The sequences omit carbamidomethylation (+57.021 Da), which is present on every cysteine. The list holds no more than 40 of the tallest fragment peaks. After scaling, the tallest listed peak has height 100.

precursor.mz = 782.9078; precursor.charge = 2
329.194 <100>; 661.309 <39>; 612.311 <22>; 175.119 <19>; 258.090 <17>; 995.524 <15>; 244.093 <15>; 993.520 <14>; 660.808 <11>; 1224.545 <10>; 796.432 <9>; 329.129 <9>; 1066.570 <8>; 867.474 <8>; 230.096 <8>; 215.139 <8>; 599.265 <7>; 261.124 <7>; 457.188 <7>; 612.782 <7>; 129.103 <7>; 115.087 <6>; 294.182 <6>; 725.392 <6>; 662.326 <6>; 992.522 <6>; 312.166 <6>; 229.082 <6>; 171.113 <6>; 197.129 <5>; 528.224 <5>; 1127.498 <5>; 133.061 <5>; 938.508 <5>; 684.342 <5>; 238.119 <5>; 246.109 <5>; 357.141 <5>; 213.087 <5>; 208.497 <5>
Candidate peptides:
- AGLPCAGAAALPADPGR [99%]
Modifications: only the fixed ones
Calculated monoisotopic mass: 1563.7828 Da
Explained intensity: 58%
Cleavages seen: 10 of 16
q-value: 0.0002
Protein match: Cysteine protease (ATG4B, A0ABI7X2D3)
Location: 356-372
Species: Felis catus
Order not shown by the fragments: A1-L3, P4-C5, P12-D14, P15-G16
What each peak is: 171.11 GL internal; 175.12 y1; 213.09 DP internal; 230.10 PC-CO internal; 258.09 PC internal; 312.17 y3-NH3; 329.13 PCA internal; 329.19 y3; 457.19 PCAGA internal; 528.22 PCAGAA internal; 612.31 y6; 662.33 y14 2+; 725.39 y7; 796.43 y8; 867.47 y9; 938.51 y10; 995.52 y11; 1066.57 y12

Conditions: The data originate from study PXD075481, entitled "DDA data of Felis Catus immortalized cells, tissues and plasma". Sample species: Felis catus. The protein sample was treated with trypsin for digestion. Fragmentation: HCD; instrument: Q Exactive HF.